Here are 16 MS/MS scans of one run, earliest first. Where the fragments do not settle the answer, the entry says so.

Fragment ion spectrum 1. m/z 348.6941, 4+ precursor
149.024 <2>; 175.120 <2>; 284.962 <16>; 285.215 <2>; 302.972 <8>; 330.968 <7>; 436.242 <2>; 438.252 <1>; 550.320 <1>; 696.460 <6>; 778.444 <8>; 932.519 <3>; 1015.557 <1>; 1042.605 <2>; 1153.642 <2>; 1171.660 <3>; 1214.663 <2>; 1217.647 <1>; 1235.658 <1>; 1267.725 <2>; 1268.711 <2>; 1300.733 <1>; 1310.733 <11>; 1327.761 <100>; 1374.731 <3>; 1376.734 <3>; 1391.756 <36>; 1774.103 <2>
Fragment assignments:
precursor: 1391.756
y7: 778.444
y9: 932.519
y11-64: 1171.660
y1: 175.120
b11-64: 1153.642
a2: 285.215
y11: 1235.658
y10-64: 1015.557
b5-64: 550.320
y8(2+): 438.252
b11: 1217.647
Best candidate: RRM[Oxidation]GPPVGGHRR (confidence 90%)
Modifications: oxidation on M3; Intensity explained: 27%; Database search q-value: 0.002; Protein: Heterogeneous nuclear ribonucleoprotein L (HNRNPL, P14866); Location: 343-354

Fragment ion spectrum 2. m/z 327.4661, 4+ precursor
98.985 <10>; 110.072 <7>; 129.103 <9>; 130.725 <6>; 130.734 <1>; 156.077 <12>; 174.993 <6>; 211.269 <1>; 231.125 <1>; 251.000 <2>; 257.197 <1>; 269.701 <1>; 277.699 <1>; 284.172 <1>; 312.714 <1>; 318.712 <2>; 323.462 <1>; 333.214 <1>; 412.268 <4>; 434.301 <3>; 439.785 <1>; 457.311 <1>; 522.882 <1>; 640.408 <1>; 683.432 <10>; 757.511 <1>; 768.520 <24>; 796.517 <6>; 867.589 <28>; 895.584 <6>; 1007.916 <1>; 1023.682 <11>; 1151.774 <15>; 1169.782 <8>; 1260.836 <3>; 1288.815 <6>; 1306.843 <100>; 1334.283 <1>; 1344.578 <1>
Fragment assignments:
precursor: 1306.843
a7: 867.589
a6: 768.520
b9: 1151.774
y1: 156.077
b8: 1023.682
b5: 683.432
imm(H): 110.072
b6: 796.517
b7: 895.584
y3: 412.268
y5(2+): 312.714
y2: 284.172
b4(2+): 277.699
b7-17(2+): 439.785
b5-18(2+): 333.214
Best candidate: RRIKEIVKKH (confidence 99%)
Modifications: none; Intensity explained: 77%; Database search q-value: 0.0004

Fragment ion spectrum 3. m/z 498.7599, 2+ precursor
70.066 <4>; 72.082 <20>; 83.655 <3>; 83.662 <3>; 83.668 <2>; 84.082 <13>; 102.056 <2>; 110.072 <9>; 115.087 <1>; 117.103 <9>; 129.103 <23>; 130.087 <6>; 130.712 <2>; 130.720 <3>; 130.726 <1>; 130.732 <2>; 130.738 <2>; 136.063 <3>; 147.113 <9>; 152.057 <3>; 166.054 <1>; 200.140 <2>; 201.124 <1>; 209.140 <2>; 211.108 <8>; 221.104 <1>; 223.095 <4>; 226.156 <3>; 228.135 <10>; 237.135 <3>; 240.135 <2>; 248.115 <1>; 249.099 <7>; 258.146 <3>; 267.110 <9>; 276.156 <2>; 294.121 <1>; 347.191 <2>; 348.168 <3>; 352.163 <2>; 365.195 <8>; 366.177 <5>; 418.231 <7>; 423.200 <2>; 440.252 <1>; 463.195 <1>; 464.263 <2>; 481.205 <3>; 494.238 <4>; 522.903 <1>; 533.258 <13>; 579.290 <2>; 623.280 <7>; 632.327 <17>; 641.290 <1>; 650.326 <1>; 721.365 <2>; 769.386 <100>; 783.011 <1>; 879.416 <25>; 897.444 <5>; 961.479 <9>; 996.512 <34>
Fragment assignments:
precursor: 996.512
y1-18: 129.103
imm(V): 72.082
imm(K-17): 84.082
y1: 147.113
imm(H): 110.072
b2: 267.110
b2-18: 249.099
y1-17: 130.087
b3: 366.177
b4: 494.238
y2-18: 258.146
b3-18: 348.168
b6: 721.365
imm(E): 102.056
y2: 276.156
Best candidate: HEVQNLEK (confidence 90%)
Modifications: none; Intensity explained: 34%
Likely co-fragmented peptide: QVVHDANTL (2+, m/z 498.76): b2 228.135, y3 347.191, y4 418.231, b4 464.263, y5 533.258, b5 579.290, b6 650.326, y7 769.386

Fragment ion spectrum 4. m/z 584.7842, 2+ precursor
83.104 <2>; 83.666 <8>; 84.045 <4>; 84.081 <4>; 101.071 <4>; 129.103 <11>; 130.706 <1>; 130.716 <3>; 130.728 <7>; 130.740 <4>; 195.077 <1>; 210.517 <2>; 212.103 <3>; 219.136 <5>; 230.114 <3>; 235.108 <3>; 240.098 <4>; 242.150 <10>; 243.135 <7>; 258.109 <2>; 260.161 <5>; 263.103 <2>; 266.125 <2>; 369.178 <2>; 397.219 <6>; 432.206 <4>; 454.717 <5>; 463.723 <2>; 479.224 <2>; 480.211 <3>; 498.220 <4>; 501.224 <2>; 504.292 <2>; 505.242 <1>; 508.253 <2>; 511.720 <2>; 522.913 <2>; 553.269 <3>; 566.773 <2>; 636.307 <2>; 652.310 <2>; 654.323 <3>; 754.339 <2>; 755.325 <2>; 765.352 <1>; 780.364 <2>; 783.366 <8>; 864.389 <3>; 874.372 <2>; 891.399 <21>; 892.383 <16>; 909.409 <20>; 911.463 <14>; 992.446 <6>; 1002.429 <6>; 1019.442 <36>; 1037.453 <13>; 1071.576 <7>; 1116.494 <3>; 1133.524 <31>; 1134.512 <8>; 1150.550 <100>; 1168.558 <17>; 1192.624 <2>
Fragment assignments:
b7-18: 891.399
b7: 909.409
precursor: 1168.558
b7-17: 892.383
y7: 911.463
y2-18: 242.150
y6: 783.366
y2-17: 243.135
y3: 397.219
y2: 260.161
a1: 101.071
b4-17: 498.220
imm(E-18): 84.045
b2-18: 240.098
imm(K-17): 84.081
y5: 654.323
a2: 230.114
b2: 258.109
b6-18: 754.339
y5-18: 636.307
y4-17: 508.253
b3-17: 369.178
b6-17: 755.325
y6-18: 765.352
Best candidate: QEKEEQHQL (confidence 99%)
Modifications: none; Intensity explained: 35%; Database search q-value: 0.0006; Protein: Eukaryotic translation initiation factor 3 subunit A (EIF3A, Q14152); Location: 544-552

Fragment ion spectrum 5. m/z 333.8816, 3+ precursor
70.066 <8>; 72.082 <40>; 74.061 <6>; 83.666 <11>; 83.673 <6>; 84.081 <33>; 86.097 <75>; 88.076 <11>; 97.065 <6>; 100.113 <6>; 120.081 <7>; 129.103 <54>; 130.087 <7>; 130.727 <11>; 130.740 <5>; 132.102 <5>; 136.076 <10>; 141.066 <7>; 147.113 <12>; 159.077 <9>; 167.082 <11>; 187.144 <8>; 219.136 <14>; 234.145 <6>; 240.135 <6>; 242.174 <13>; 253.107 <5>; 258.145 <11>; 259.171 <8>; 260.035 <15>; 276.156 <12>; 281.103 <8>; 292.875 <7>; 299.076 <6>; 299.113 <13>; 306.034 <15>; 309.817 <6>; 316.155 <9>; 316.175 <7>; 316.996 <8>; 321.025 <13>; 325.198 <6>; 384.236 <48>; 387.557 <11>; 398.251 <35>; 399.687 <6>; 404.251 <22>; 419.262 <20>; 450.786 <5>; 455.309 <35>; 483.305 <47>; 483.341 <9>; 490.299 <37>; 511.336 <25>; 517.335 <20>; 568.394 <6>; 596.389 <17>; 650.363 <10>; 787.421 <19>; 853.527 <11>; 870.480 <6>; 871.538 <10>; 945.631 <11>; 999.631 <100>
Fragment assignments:
precursor: 999.631
imm(L/I): 86.097
y1-18: 129.103
b4: 384.236
b5: 483.305
imm(V): 72.082
a5: 455.309
imm(K-17): 84.081
y3: 404.251
y4: 517.335
b6: 596.389
y1: 147.113
y2: 276.156
b8: 853.527
y2-18: 258.145
y4(2+): 259.171
b2-17(2+): 120.081
y1-17: 130.087
a6: 568.394
y1(2+): 74.061
y8(2+): 450.786
Best candidate: VRAGVLKEK (confidence 95%)
Modifications: none; Intensity explained: 55%; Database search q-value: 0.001; Protein: Small ribosomal subunit protein mS23 (MRPS23, Q9Y3D9); Location: 20-28

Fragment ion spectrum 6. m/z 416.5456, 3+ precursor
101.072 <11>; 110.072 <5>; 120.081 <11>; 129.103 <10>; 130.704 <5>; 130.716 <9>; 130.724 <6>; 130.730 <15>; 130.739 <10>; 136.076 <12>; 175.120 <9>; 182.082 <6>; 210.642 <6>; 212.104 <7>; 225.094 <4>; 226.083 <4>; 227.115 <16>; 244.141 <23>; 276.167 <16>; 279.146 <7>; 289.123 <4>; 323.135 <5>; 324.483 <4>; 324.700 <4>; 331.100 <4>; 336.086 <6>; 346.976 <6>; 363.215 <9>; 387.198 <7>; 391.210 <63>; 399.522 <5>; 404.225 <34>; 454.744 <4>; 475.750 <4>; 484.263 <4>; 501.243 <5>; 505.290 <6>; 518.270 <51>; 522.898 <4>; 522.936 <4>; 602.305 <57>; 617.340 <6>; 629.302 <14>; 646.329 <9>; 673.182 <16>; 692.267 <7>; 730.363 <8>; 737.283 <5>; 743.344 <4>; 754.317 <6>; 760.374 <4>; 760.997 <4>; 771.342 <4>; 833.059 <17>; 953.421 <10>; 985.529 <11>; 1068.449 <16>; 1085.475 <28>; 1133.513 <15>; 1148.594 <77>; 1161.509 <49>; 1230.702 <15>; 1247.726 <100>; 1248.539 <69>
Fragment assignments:
b3: 391.210
b5: 602.305
y4: 518.270
y3: 404.225
b2: 244.141
b2-17: 227.115
y2: 276.167
y5-17: 629.302
imm(F): 120.081
imm(Q): 101.072
y5: 646.329
y1: 175.120
a3: 363.215
b6: 730.363
y3-17: 387.198
y4-17: 501.243
y6: 760.374
y6-17: 743.344
Best candidate: SRFPNQNQTR (confidence 99%)
Modifications: none; Intensity explained: 36%; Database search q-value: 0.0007; Protein: Cytochrome c oxidase subunit 6B1 (COX6B1, P14854); Location: 19-28

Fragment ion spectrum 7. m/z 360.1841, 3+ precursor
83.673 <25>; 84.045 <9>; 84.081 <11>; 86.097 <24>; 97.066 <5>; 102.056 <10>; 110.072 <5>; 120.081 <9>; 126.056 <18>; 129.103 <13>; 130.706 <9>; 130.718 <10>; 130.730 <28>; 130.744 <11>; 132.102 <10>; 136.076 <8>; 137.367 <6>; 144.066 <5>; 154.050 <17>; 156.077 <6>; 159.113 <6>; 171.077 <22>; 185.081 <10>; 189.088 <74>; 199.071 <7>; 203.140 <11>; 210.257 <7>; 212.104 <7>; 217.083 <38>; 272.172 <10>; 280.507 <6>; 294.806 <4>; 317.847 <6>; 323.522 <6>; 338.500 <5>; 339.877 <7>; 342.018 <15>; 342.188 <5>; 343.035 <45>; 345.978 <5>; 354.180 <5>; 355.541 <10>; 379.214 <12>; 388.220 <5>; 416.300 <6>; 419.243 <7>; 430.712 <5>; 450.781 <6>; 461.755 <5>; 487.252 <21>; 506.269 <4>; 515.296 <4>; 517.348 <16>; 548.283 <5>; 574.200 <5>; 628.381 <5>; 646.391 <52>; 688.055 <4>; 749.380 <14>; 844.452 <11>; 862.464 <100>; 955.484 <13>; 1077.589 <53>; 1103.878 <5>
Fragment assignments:
y7: 862.464
a2: 189.088
y5: 646.391
b2: 217.083
imm(L/I): 86.097
y8-18(2+): 487.252
y4: 517.348
y6-18(2+): 379.214
y7-18: 844.452
imm(K-17): 84.081
imm(E): 102.056
y1: 132.102
imm(E-18): 84.045
b2-18: 199.071
y3: 416.300
precursor-18(3+): 354.180
y5-18: 628.381
y6(2+): 388.220
int(ETRK): 515.296
Best candidate: SESEETRKL (confidence 99%)
Modifications: none; Intensity explained: 46%; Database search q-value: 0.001; Protein: Protein IWS1 homolog (IWS1, Q96ST2); Location: 120-128

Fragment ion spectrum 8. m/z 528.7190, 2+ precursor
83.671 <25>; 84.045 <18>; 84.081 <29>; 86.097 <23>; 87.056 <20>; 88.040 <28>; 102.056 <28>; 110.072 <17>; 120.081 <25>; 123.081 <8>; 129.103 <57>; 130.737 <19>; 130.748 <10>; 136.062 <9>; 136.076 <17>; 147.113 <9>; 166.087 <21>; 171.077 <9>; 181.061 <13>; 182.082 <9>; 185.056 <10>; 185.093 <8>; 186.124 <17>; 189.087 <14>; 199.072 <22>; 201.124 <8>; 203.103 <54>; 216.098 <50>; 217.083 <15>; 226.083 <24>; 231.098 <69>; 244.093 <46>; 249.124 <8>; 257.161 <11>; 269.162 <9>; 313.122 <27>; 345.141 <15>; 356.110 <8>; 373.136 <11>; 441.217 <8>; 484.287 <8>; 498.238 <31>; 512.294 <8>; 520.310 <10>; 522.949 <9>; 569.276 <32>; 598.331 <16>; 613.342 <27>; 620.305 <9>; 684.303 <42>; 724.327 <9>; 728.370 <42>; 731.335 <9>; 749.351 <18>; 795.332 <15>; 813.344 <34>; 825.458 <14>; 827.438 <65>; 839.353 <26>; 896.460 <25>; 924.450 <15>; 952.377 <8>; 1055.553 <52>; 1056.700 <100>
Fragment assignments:
a2: 216.098
b2: 244.093
y6: 684.303
y7: 813.344
y5: 569.276
y4: 498.238
imm(K-17): 84.081
imm(E): 102.056
imm(D): 88.040
y2: 313.122
imm(F): 120.081
b2-18: 226.083
y1: 166.087
a1: 87.056
imm(E-18): 84.045
y7-64: 749.351
y7-18: 795.332
a3: 345.141
b3: 373.136
int(AGK): 257.161
y6-64: 620.305
b3-17: 356.110
y2-64: 249.124
y3: 441.217
Best candidate: NEEDAGKM[Oxidation]F (confidence 99%)
Modifications: oxidation on M8; Intensity explained: 38%; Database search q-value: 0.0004; Protein: Heterogeneous nuclear ribonucleoprotein A/B (HNRNPAB, Q99729); Location: 64-72
Likely co-fragmented peptide: TEVDTSHRL (2+, m/z 529.27): b2 231.098, y4 512.294, y5 613.342, y6 728.370, y7 827.438

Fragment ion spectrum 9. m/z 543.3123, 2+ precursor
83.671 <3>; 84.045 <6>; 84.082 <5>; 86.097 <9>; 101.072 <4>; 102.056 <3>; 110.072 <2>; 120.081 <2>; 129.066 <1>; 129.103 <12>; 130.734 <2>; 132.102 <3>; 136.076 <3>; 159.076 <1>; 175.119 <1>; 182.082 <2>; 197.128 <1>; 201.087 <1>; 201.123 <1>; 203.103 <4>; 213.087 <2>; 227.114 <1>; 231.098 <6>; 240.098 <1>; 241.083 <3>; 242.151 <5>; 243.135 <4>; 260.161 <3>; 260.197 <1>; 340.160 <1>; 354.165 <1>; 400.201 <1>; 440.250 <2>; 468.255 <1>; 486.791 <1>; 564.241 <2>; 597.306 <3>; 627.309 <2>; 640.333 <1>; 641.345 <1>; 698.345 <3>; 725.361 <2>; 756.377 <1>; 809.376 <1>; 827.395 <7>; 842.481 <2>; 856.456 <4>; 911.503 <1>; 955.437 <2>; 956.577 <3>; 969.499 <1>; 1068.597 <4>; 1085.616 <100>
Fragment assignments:
precursor: 1085.616
imm(L/I): 86.097
y7: 842.481
y1: 175.119
b2-17: 227.114
b8: 911.503
Best candidate: SRLNNIVNR (confidence 90%)
Modifications: none; Intensity explained: 47%; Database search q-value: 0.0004; Protein: B-cell lymphoma 6 protein (BCL6, P41182); Location: 444-452

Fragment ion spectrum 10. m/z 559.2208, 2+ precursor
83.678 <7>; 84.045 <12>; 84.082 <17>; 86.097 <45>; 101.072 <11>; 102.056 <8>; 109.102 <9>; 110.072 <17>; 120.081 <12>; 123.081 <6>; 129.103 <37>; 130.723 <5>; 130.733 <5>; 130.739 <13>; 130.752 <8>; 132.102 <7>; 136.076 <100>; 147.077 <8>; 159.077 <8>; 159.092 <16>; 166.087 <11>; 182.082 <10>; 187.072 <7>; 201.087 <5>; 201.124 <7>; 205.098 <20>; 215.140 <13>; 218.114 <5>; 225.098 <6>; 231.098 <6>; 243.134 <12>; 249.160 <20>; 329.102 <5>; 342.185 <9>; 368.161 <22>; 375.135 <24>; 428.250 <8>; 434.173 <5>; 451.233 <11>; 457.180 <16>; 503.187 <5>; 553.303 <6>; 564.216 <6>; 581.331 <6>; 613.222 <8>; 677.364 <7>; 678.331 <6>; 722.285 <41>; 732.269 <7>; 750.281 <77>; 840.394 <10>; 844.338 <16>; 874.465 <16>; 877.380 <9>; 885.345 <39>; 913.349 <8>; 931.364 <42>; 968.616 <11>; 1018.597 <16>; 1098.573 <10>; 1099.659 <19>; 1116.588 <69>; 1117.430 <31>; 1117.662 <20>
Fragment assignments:
imm(Y): 136.076
b7: 750.281
y7: 931.364
a7: 722.285
a8: 885.345
precursor: 1117.430
y2: 368.161
y1: 205.098
imm(H): 110.072
y6: 844.338
b8(2+): 457.180
imm(W): 159.092
imm(E-18): 84.045
b6: 613.222
imm(E): 102.056
b8: 913.349
a2: 159.077
b2: 187.072
b7-18: 732.269
int(SDHY): 503.187
Best candidate: GESHSDHYW (confidence 99%)
Modifications: none; Intensity explained: 47%; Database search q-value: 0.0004; Protein: Transcription factor PU.1 (SPI1, P17947); Location: 43-51

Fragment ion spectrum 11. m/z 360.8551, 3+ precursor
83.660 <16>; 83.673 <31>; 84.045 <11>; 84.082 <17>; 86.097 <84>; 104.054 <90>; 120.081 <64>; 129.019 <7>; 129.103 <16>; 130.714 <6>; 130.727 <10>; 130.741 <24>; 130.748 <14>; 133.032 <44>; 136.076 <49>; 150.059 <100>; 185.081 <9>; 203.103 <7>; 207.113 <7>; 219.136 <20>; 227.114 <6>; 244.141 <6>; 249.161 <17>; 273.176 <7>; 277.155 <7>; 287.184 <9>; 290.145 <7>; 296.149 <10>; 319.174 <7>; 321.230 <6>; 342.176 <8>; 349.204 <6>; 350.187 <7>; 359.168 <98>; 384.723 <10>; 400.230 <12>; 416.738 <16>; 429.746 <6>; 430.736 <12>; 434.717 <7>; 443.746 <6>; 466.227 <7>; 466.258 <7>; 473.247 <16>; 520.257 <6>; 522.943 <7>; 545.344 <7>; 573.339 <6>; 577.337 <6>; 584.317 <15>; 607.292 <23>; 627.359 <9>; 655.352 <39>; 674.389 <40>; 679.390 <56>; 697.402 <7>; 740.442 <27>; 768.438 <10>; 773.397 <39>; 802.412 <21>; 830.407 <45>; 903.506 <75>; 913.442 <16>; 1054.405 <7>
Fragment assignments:
y1: 150.059
b3: 359.168
imm(M): 104.054
imm(L/I): 86.097
b6-18: 679.390
imm(Y): 136.076
imm(K-17): 84.082
b5: 584.317
b7(2+): 430.736
b8(2+): 466.258
b6: 697.402
b2: 244.141
int(PKLYA): 573.339
b6(2+): 349.204
b2-17: 227.114
Best candidate: SRDPKLYAM (confidence 99%)
Modifications: none; Intensity explained: 40%; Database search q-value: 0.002; Protein: Phosphatidylinositol 4,5-bisphosphate 3-kinase catalytic subunit gamma isoform (PIK3CG, P48736); Location: 190-198

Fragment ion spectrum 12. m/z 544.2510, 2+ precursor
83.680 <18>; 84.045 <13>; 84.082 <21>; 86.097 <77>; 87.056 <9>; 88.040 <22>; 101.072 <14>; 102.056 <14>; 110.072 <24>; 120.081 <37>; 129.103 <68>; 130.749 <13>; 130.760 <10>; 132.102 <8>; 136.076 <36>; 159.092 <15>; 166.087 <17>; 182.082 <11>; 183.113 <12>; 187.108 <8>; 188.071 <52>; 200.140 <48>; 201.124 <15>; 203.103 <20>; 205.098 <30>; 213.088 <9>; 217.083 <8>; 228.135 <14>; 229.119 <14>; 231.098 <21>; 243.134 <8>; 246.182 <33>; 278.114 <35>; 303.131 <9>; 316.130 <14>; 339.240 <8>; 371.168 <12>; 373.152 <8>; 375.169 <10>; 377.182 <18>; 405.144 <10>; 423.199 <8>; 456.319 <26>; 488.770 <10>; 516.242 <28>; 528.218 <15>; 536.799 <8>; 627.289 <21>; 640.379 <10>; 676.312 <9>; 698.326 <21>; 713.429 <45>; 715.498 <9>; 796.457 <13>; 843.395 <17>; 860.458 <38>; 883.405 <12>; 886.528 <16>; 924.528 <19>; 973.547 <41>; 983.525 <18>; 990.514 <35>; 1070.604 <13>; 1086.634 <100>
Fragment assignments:
imm(F): 120.081
y1: 205.098
imm(H): 110.072
b6: 698.326
b5: 627.289
b4: 528.218
imm(W): 159.092
imm(Q): 101.072
y2-17: 316.130
imm(E): 102.056
imm(E-18): 84.045
b8: 883.405
imm(N): 87.056
y3-17: 373.152
Best candidate: FEHNVAGQW (confidence 90%)
Modifications: none; Intensity explained: 18%; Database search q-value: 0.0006; Protein: Nuclear pore complex protein Nup160 (NUP160, Q12769); Location: 424-432

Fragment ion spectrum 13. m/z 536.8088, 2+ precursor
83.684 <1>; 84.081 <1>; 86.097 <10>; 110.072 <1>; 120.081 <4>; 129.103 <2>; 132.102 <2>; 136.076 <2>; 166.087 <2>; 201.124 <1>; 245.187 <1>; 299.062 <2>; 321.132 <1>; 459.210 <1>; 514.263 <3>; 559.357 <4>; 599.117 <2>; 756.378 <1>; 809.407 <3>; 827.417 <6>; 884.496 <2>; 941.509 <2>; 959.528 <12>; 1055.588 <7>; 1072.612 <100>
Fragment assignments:
precursor: 1072.612
imm(L/I): 86.097
y5: 559.357
b4: 514.263
b7: 884.496
y1: 132.102
b8: 941.509
Best candidate: RELDTLRGI (confidence 90%)
Modifications: none; Intensity explained: 71%; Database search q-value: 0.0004; Protein: CCAAT/enhancer-binding protein alpha (CEBPA, P49715); Location: 333-341

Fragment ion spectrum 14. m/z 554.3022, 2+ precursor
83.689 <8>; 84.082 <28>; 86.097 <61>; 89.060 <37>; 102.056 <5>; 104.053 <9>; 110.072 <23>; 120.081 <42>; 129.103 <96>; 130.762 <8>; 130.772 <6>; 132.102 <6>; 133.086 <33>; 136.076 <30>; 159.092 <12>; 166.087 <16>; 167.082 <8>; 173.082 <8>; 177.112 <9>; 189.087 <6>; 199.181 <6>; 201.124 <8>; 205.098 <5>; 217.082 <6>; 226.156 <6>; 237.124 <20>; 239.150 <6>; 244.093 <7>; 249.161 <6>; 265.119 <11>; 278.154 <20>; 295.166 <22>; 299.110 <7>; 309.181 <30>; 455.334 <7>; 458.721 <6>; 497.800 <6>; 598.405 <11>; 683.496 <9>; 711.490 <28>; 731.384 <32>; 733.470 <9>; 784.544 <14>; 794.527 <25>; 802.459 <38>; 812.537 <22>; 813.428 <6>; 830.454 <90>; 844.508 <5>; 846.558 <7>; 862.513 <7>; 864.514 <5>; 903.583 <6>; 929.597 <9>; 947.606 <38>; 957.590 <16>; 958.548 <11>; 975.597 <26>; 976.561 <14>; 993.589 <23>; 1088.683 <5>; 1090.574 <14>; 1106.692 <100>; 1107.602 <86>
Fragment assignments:
b7: 830.454
precursor: 1107.602
imm(L/I): 86.097
imm(F): 120.081
a7: 802.459
b6: 731.384
imm(K-17): 84.082
y2: 278.154
b8: 958.548
imm(M): 104.053
b2: 244.093
b7-17: 813.428
y7: 864.514
imm(E): 102.056
Best candidate: NELRAFVKM (confidence 98%)
Modifications: none; Intensity explained: 34%; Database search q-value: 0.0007

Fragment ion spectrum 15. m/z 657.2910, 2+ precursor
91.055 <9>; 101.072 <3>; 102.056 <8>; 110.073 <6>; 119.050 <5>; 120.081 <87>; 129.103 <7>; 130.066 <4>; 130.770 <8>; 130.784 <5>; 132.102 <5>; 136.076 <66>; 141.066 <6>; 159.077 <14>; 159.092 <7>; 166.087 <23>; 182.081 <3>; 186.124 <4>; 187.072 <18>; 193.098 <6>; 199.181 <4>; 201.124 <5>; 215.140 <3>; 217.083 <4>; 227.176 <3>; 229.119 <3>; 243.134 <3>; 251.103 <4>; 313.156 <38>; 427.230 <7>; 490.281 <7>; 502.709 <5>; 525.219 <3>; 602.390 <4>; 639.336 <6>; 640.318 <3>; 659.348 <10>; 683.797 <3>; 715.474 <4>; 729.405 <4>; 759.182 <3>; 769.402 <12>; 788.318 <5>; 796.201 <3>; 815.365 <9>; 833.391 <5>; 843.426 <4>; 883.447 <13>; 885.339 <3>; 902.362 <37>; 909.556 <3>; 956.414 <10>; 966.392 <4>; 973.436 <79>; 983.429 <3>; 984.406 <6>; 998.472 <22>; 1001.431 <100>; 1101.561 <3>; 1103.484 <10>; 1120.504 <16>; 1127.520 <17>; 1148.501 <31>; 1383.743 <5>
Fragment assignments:
b9: 1001.431
imm(F): 120.081
a9: 973.436
y2: 313.156
b8: 902.362
b10: 1148.501
y1: 166.087
y8: 998.472
b2: 187.072
y9: 1127.520
a10: 1120.504
a2: 159.077
y7: 883.447
y6: 769.402
imm(E): 102.056
b9-17: 984.406
b7: 788.318
b8-17: 885.339
b9-18: 983.429
Best candidate: GEEDNSRNVFF (confidence 99%)
Modifications: none; Intensity explained: 65%; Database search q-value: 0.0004; Protein: Serpin B8 (SERPINB8, P50452); Location: 20-30

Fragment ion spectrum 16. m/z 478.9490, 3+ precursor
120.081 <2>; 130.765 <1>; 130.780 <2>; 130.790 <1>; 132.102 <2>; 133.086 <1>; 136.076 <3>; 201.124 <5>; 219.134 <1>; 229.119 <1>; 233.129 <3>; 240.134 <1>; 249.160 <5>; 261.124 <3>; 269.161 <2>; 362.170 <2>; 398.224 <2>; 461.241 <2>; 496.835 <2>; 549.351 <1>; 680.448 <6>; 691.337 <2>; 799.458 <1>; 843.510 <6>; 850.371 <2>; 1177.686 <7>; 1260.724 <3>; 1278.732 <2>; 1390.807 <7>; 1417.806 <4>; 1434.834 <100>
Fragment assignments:
precursor: 1434.834
y9: 1177.686
b10: 1260.724
imm(F): 120.081
y6-17: 799.458
Best candidate: TRFTLPRFLQR (confidence 60%); else other (confidence 40%)

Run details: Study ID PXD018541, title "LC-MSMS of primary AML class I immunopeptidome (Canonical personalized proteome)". The sample comes from Homo sapiens. Conditions of this sample: material: xenograft tumor from NSG mouse; clinical group: acute myeloid leukemia; extract: MHC class I peptides. Take into account that no protease digestion was applied to these peptides. What were the spectra measured on? Q Exactive HF.